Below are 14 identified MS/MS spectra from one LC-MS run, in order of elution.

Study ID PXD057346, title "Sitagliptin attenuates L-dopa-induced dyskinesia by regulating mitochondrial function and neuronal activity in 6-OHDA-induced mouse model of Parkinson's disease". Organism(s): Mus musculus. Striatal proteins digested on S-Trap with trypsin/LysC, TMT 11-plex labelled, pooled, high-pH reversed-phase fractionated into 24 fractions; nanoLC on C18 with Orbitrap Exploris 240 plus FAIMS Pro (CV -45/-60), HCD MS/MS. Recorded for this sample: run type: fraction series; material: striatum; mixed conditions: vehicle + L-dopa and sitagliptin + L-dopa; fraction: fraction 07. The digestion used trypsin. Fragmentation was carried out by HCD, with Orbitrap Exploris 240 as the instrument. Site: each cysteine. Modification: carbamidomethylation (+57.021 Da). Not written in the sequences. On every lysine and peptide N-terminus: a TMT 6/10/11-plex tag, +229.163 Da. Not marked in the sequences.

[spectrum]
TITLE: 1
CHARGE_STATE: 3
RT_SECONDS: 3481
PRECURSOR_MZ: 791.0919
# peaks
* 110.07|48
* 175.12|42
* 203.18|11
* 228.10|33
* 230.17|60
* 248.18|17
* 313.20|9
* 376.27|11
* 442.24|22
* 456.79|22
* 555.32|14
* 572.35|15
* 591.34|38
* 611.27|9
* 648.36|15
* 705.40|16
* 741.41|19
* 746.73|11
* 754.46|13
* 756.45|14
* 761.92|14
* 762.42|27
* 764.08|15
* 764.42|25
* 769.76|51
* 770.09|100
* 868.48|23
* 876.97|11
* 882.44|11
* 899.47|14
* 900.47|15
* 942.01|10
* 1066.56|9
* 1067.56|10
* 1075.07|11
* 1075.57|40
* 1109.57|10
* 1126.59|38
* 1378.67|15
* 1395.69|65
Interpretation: M(+15.99)ELKPGDNLNVNFHLR, probability 90%
Calculated mass: 2370.2884 Da; Error: -14.5 ppm; Intensity explained: 55%; Protein match: Complement C3 (C3, P01027); Protein's organism: Mus musculus; Order not shown by the fragments: M1-L3, P5-D7, N8-L9, N10-N12, F13-L15
Peaks accounted for: 110.07 (immonium H) | 175.12 (y1) | 230.17 (tag ion) | 442.24 (b2-CH4SO) | 555.32 (b3-CH4SO) | 611.27 (internal PGDNLN) | 769.76 (parent-CH4SO 3+) | 770.09 (parent-CH4SO 3+ M+1) | 876.97 (y13 2+) | 882.44 (y7-NH3) | 899.47 (y7) | 900.47 (b12 2+) | 1109.57 (y9-NH3) | 1126.59 (y9) | 1378.67 (y12-NH3) | 1395.69 (y12)

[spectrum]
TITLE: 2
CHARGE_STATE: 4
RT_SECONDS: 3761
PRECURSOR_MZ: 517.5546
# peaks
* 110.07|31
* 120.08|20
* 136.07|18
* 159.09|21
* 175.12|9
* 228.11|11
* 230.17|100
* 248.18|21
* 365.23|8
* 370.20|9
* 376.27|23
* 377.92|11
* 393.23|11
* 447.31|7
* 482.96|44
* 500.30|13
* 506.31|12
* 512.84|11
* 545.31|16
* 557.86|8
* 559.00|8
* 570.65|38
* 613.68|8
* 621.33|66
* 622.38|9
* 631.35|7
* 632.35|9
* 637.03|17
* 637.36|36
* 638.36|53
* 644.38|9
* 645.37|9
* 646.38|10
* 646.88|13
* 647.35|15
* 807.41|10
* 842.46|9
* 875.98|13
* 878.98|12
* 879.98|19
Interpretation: YIDWEKLERK, probability 99%
Calculated mass: 2066.2133 Da; Error: -11.6 ppm; Intensity explained: 48%; Protein match: Protein kinase C beta type (Prkcb, P68404); Protein's organism: Mus musculus; Order not shown by the fragments: L7-R9
Peaks accounted for: 136.07 (immonium Y) | 159.09 (immonium W) | 230.17 (tag ion) | 365.23 (a1) | 376.27 (y1) | 377.92 (y5 3+) | 393.23 (b1) | 482.96 (y7 3+) | 506.31 (b2) | 557.86 (y5-NH3 2+) | 559.00 (y9 3+) | 621.33 (b3) | 622.38 (y6-NH3 2+) | 644.38 (y3-NH3) | 647.35 (b6 2+) | 807.41 (b4)

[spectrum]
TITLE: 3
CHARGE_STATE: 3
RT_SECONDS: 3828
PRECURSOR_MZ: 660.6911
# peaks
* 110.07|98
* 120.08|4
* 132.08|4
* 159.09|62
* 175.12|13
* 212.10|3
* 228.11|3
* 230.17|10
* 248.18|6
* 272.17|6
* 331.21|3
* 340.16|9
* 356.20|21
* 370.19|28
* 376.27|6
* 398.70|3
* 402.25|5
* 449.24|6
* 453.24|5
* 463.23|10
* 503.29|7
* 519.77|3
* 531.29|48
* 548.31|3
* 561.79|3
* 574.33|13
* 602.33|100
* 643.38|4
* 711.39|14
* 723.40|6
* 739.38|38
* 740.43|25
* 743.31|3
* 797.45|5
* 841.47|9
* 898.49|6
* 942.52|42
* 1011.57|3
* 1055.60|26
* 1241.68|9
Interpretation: TAEAHWITTPNQLLR, probability 99%
Calculated mass: 1979.0791 Da; Error: -14.0 ppm; Intensity explained: 88%; Protein match: Gamma-aminobutyric acid receptor subunit gamma-3 (Gabrg3, P27681); Protein's organism: Mus musculus; Order not shown by the fragments: N11-L14
Peaks accounted for: 110.07 (immonium H) | 159.09 (immonium W) | 175.12 (y1) | 212.10 (internal PN) | 230.17 (tag ion) | 331.21 (b1) | 340.16 (internal PNQ) | 370.19 (b5 2+) | 402.25 (b2) | 453.24 (internal PNQL) | 463.23 (b6 2+) | 503.29 (a3) | 519.77 (b7 2+) | 531.29 (b3) | 574.33 (a4) | 602.33 (b4) | 643.38 (y5) | 711.39 (a5) | 723.40 (y6-NH3) | 739.38 (b5) | 740.43 (y6) | 841.47 (y7) | 942.52 (y8) | 1055.60 (y9) | 1241.68 (y10)

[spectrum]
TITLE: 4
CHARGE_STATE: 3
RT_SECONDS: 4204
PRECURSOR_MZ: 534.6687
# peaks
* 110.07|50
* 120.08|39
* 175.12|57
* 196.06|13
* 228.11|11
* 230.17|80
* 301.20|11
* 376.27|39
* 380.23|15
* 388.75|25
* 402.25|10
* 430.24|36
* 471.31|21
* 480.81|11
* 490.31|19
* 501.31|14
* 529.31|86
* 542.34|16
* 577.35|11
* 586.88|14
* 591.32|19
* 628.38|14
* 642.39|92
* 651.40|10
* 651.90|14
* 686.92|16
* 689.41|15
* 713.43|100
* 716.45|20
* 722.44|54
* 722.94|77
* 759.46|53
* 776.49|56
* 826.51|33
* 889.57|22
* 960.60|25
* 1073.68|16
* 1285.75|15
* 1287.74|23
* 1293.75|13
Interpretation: AEVLALPFKR, probability 99%
Calculated mass: 1601.0070 Da; Error: -14.2 ppm; Intensity explained: 65%; Protein match: Integrator complex subunit 9 (Ints9, Q8K114); Protein's organism: Mus musculus; Order not shown by the fragments: P7-K9
Peaks accounted for: 120.08 (immonium F) | 175.12 (y1) | 230.17 (tag ion) | 301.20 (b1) | 380.23 (y4-NH3 2+) | 388.75 (y4 2+) | 402.25 (a2) | 430.24 (b2) | 480.81 (y6 2+) | 501.31 (a3) | 529.31 (b3) | 586.88 (y8 2+) | 642.39 (b4) | 651.40 (y9 2+) | 651.90 (y9 2+ M+1) | 713.43 (b5) | 759.46 (y4-NH3) | 776.49 (y4) | 826.51 (b6) | 889.57 (y5) | 960.60 (y6) | 1073.68 (y7)

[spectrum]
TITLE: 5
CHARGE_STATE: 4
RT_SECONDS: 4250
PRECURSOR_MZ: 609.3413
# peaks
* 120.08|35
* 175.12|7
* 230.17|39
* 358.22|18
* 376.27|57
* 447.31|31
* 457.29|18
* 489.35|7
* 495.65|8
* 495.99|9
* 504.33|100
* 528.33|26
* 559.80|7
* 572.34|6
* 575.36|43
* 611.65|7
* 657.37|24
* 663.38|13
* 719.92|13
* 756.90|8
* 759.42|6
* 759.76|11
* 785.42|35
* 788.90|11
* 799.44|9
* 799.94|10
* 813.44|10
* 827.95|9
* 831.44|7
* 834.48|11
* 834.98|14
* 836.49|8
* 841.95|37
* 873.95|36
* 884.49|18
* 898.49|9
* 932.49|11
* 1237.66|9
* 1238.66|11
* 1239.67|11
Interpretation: QVAEQFLNM(+15.99)RGGLGLAGAK, probability 99%
Calculated mass: 2433.3568 Da; Error: -8.5 ppm; Intensity explained: 64%; Protein match: Cytochrome b-c1 complex subunit 2, mitochondrial (Uqcrc2, Q9DB77); Protein's organism: Mus musculus; Order not shown by the fragments: L7-G12, L13-G14
Peaks accounted for: 120.08 (immonium F) | 230.17 (tag ion) | 358.22 (b1) | 376.27 (y1) | 447.31 (y2) | 457.29 (b2) | 504.33 (y3) | 528.33 (b3) | 575.36 (y4) | 657.37 (b4) | 785.42 (b5) | 788.90 (b12 2+) | 873.95 (b14 2+) | 932.49 (b6)

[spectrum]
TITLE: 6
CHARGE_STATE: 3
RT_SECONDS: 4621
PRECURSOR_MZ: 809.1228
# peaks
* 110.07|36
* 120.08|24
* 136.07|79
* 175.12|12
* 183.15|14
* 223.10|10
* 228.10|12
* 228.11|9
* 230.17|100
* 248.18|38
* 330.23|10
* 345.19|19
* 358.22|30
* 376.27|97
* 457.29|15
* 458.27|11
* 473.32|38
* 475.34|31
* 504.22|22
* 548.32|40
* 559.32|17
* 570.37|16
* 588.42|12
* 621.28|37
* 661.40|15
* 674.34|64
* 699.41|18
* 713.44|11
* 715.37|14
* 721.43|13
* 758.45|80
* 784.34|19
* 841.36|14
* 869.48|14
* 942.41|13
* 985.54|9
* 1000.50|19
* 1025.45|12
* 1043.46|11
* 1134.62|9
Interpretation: QVLEGEDIAYKFTPK, probability 99%
Calculated mass: 2424.3873 Da; Error: -16.8 ppm; Intensity explained: 44%; Protein match: Lamin-B2 (Lmnb2, P21619); Protein's organism: Mus musculus; Order not shown by the fragments: G5-D7, I8-K11, F12-T13
Peaks accounted for: 120.08 (immonium F) | 136.07 (immonium Y) | 230.17 (tag ion) | 330.23 (a1) | 358.22 (b1) | 376.27 (y1) | 457.29 (b2) | 473.32 (y2) | 570.37 (b3) | 699.41 (b4) | 713.44 (y8 2+) | 721.43 (y4) | 1000.50 (b7)
Looks chimeric with: MMEYGTTM(+15.99)VSYQPLGDK (3+, m/z 809.06): 548.32 (y3) | 621.28 (b3) | 661.40 (y4) | 758.45 (y5) | 784.34 (b4) | 841.36 (b5) | 942.41 (b6) | 1043.46 (b7)

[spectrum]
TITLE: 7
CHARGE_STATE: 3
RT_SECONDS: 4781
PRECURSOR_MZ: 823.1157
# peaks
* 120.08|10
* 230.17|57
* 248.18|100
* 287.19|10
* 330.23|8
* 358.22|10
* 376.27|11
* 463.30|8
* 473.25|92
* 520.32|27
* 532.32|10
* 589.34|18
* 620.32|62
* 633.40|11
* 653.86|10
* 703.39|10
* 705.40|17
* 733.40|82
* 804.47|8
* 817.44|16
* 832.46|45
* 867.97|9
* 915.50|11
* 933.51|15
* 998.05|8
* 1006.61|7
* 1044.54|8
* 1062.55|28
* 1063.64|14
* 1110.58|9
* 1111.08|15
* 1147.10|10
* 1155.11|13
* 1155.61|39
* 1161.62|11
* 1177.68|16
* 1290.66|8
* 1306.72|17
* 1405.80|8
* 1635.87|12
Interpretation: ENVVVYRLITCGTVEEK, probability 90%
Calculated mass: 2466.3558 Da; Error: -12.4 ppm; Intensity explained: 24%; Protein match: DNA excision repair protein ERCC-6-like (Ercc6l, Q8BHK9); Protein's organism: Mus musculus; Order not shown by the fragments: E1-N2, V3-Y6, R7-G12, T13-E16
Peaks accounted for: 230.17 (tag ion) | 376.27 (y1) | 473.25 (b2) | 817.44 (b12 2+) | 915.50 (b6-H2O) | 933.51 (b6) | 998.05 (y15 2+)

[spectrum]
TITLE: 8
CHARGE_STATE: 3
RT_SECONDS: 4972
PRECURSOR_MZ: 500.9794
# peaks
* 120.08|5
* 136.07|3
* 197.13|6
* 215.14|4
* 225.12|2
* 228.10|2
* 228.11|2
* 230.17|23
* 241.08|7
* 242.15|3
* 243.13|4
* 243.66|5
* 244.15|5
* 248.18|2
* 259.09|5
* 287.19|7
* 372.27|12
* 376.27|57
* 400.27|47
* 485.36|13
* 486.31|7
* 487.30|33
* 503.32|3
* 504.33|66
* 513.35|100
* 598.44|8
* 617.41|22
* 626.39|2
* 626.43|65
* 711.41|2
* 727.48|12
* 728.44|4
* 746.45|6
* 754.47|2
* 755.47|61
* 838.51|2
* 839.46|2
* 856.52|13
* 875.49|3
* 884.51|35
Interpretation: GLLLEELQK, probability 99%
Calculated mass: 1499.9329 Da; Error: -11.0 ppm; Intensity explained: 94%; Protein match: tRNA (cytosine(72)-C(5))-methyltransferase NSUN6 (Nsun6, Q7TS68); Protein's organism: Mus musculus; Order not shown by the fragments: none
Peaks accounted for: 215.14 (internal LE-CO) | 225.12 (internal LE-H2O) | 230.17 (tag ion) | 241.08 (internal EE-H2O) | 242.15 (internal LQ) | 243.13 (internal LE) | 244.15 (y2-NH3 2+) | 259.09 (internal EE) | 287.19 (b1) | 372.27 (a2) | 376.27 (y1) | 400.27 (b2) | 485.36 (a3) | 486.31 (y2-H2O) | 487.30 (y2-NH3) | 504.33 (y2) | 513.35 (b3) | 598.44 (a4) | 617.41 (y3) | 626.43 (b4) | 727.48 (a5) | 728.44 (y4-H2O) | 746.45 (y4) | 755.47 (b5) | 856.52 (a6) | 875.49 (y5) | 884.51 (b6)

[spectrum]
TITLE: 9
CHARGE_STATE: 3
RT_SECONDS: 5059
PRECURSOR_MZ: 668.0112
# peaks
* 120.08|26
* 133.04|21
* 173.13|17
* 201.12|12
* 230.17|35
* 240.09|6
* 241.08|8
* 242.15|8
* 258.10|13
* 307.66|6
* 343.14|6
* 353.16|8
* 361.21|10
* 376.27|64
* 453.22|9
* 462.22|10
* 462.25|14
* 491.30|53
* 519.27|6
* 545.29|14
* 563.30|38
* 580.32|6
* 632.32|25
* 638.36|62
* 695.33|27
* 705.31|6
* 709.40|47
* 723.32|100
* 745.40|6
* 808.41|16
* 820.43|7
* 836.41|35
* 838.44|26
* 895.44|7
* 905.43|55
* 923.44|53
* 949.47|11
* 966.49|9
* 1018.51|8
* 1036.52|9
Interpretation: MTTCISLQEAFDK, probability 99%
Calculated mass: 2001.0317 Da; Error: -9.9 ppm; Intensity explained: 90%; Protein match: WD repeat-containing protein 7 (Wdr7, Q920I9); Protein's organism: Mus musculus; Order not shown by the fragments: none
Peaks accounted for: 120.08 (immonium F) | 133.04 (immonium C(cam)) | 173.13 (internal IS-CO) | 201.12 (internal IS) | 230.17 (tag ion) | 240.09 (internal QE-H2O) | 242.15 (internal LQ) | 258.10 (internal QE) | 361.21 (b1) | 376.27 (y1) | 462.25 (b2) | 491.30 (y2) | 545.29 (b3-H2O) | 563.30 (b3) | 638.36 (y3) | 695.33 (a4) | 705.31 (b4-H2O) | 709.40 (y4) | 723.32 (b4) | 808.41 (a5) | 820.43 (y5-H2O) | 836.41 (b5) | 838.44 (y5) | 895.44 (a6) | 905.43 (b6-H2O) | 923.44 (b6) | 949.47 (y6-NH3) | 966.49 (y6) | 1018.51 (b7-H2O) | 1036.52 (b7)

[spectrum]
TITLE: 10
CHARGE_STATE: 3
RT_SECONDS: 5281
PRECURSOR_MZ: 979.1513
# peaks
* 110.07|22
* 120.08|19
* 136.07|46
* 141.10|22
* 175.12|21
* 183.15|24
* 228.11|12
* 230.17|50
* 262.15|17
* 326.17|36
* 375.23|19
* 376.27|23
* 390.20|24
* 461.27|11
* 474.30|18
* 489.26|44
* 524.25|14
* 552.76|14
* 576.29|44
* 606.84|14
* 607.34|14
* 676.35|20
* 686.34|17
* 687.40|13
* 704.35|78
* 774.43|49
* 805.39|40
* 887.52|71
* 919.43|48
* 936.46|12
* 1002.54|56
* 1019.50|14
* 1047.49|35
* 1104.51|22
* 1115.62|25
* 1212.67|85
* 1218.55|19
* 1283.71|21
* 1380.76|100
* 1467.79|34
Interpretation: CVSQTNQGNSYSPAPLDLSNVVLSR, probability 99%
Calculated mass: 2934.4708 Da; Error: -13.2 ppm; Intensity explained: 88%; Protein match: Ryanodine receptor 3 (Ryr3, A2AGL3); Protein's organism: Mus musculus; Order not shown by the fragments: S10-Y11, N20-V21
Peaks accounted for: 136.07 (immonium Y) | 175.12 (y1) | 230.17 (tag ion) | 262.15 (y2) | 326.17 (internal PLD) | 375.23 (y3) | 390.20 (b1) | 461.27 (a2) | 474.30 (y4) | 489.26 (b2) | 576.29 (b3) | 606.84 (y11 2+) | 607.34 (y11 2+ M+1) | 676.35 (a4) | 686.34 (b4-H2O) | 687.40 (y6) | 704.35 (b4) | 774.43 (y7) | 805.39 (b5) | 887.52 (y8) | 919.43 (b6) | 936.46 (y18-NH3 2+) | 1002.54 (y9) | 1019.50 (a7) | 1047.49 (b7) | 1104.51 (b8) | 1115.62 (y10) | 1212.67 (y11) | 1218.55 (b9) | 1283.71 (y12) | 1380.76 (y13) | 1467.79 (y14)

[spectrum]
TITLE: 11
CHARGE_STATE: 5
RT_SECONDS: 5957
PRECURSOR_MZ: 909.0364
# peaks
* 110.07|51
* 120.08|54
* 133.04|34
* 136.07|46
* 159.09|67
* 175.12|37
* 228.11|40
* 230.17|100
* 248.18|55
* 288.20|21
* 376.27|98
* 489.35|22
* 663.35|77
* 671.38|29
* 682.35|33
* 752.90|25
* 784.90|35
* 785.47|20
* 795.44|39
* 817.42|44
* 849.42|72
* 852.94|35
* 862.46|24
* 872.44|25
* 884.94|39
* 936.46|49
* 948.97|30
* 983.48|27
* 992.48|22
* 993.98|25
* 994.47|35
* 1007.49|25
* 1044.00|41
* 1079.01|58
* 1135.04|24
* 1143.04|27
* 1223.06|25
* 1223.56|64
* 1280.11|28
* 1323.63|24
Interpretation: M(+15.99)EKLEGYWGEAQSLCQAVDEHLRETQAQYQALER, probability 90%
Calculated mass: 4540.2157 Da; Error: -15.4 ppm; Intensity explained: 57%; Protein match: Neurabin-2 (Ppp1r9b, Q6R891); Protein's organism: Mus musculus; Order not shown by the fragments: M1-Y7, W8-G9, A17-V18, E20-E33
Peaks accounted for: 110.07 (immonium H) | 133.04 (immonium C(cam)) | 136.07 (immonium Y) | 159.09 (immonium W) | 175.12 (y1) | 230.17 (tag ion) | 663.35 (b7 2+) | 784.90 (b9 2+) | 849.42 (b10 2+) | 884.94 (b11 2+) | 936.46 (y15 2+) | 948.97 (b12 2+) | 983.48 (b13-H2O 2+) | 992.48 (b13 2+) | 993.98 (y16 2+) | 994.47 (y16 2+ M+1) | 1079.01 (y18 2+) | 1143.04 (y19 2+) | 1223.06 (y20 2+) | 1223.56 (y20 2+ M+1)

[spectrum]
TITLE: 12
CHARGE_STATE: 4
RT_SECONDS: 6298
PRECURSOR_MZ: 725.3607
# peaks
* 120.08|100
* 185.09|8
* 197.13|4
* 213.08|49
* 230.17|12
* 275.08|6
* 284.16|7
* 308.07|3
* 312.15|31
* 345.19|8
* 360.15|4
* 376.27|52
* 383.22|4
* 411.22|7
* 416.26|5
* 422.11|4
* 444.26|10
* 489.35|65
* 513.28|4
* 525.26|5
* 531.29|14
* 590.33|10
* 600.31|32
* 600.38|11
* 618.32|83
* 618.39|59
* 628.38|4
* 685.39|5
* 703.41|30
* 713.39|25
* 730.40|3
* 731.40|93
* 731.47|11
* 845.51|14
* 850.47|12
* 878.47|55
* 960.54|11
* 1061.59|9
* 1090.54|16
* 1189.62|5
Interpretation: DVSSLFPDVVNCM(+15.99)QTDNLELK, probability 99%
Calculated mass: 2897.4556 Da; Error: -14.5 ppm; Intensity explained: 97%; Protein match: AP-2 complex subunit beta (Ap2b1, Q9DBG3); Protein's organism: Mus musculus; Order not shown by the fragments: P7-D8, V10-Q14
Peaks accounted for: 120.08 (immonium F) | 185.09 (internal PD-CO) | 213.08 (internal PD) | 230.17 (tag ion) | 275.08 (internal NC) | 308.07 (internal CM(+15.99)) | 312.15 (internal PDV) | 345.19 (b1) | 360.15 (internal FPD) | 376.27 (y1) | 411.22 (internal PDVV) | 416.26 (a2) | 422.11 (internal NCM(+15.99)) | 444.26 (b2) | 489.35 (y2) | 513.28 (b3-H2O) | 525.26 (internal PDVVN) | 531.29 (b3) | 590.33 (a4) | 600.31 (b4-H2O) | 600.38 (y3-H2O) | 618.32 (b4) | 618.39 (y3) | 703.41 (a5) | 713.39 (b5-H2O) | 731.40 (b5) | 731.47 (y4) | 845.51 (y5) | 850.47 (a6) | 878.47 (b6) | 960.54 (y6) | 1061.59 (y7) | 1090.54 (b8) | 1189.62 (b9)

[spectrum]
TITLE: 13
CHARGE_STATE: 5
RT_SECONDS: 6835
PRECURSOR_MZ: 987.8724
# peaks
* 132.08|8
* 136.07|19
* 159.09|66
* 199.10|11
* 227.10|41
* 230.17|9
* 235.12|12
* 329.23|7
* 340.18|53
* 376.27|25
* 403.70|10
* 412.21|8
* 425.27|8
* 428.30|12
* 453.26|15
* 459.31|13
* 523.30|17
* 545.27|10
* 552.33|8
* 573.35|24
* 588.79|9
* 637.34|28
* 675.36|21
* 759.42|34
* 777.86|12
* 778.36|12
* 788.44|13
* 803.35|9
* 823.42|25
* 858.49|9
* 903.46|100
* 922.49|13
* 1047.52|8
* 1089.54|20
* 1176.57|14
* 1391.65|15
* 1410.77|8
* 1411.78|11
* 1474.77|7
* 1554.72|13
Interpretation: VVSCLDWSSQYPELLVASYNNNEEAPHEPDGVALVWNM(+15.99)K, probability 90%
Calculated mass: 4934.3937 Da; Error: -13.8 ppm; Intensity explained: 90%; Protein match: Cytoplasmic dynein 1 intermediate chain 2 (Dync1i2, O88487); Protein's organism: Mus musculus; Order not shown by the fragments: S3-C4, S9-Q10, P12-E28, P29-L34
Peaks accounted for: 136.07 (immonium Y) | 159.09 (immonium W) | 199.10 (internal PE-CO) | 227.10 (internal PE) | 230.17 (tag ion) | 235.12 (internal PH) | 329.23 (b1) | 340.18 (internal PEL) | 376.27 (y1) | 403.70 (y4-NH3 2+) | 412.21 (y4 2+) | 428.30 (b2) | 453.26 (internal PELL) | 459.31 (y2-CH4SO) | 523.30 (y2) | 552.33 (internal PELLV) | 573.35 (y3-CH4SO) | 637.34 (y3) | 675.36 (b4) | 759.42 (y4-CH4SO) | 788.44 (b5) | 823.42 (y4) | 858.49 (y5-CH4SO) | 903.46 (b6) | 922.49 (y5) | 1089.54 (b7) | 1176.57 (b8) | 1391.65 (b10) | 1410.77 (y11-CH4SO) | 1411.78 (y11-CH4SO M+1) | 1474.77 (y11) | 1554.72 (b11)

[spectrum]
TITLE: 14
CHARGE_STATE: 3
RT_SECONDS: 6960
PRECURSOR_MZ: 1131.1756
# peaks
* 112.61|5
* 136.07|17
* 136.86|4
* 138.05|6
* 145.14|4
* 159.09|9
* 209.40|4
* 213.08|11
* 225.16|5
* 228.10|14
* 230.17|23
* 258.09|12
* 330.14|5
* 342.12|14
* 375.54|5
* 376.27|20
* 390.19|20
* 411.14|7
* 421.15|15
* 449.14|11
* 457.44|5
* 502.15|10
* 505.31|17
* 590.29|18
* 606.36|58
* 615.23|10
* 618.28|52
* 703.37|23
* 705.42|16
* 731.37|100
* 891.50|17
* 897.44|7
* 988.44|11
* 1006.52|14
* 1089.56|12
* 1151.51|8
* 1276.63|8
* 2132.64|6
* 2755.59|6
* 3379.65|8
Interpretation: CPMIPCYISSPDECLWM(+15.99)DWVTEK, probability 99%
Calculated mass: 3390.5509 Da; Error: -13.5 ppm; Intensity explained: 84%; Protein match: Metalloproteinase inhibitor 2 (Timp2, P25785); Protein's organism: Mus musculus; Order not shown by the fragments: P2-M3, P5-C6, I8-M17
Peaks accounted for: 136.07 (immonium Y) | 159.09 (immonium W) | 213.08 (internal PD) | 230.17 (tag ion) | 258.09 (internal PC) | 342.12 (internal PDE) | 376.27 (y1) | 390.19 (b1) | 421.15 (internal PCY) | 449.14 (internal WM(+15.99)D) | 502.15 (internal PDEC) | 505.31 (y2) | 590.29 (a3) | 606.36 (y3) | 615.23 (internal PDECL) | 618.28 (b3) | 703.37 (a4) | 705.42 (y4) | 731.37 (b4) | 891.50 (y5) | 988.44 (b6) | 1006.52 (y6) | 1089.56 (y7-CH4SO) | 1151.51 (b7)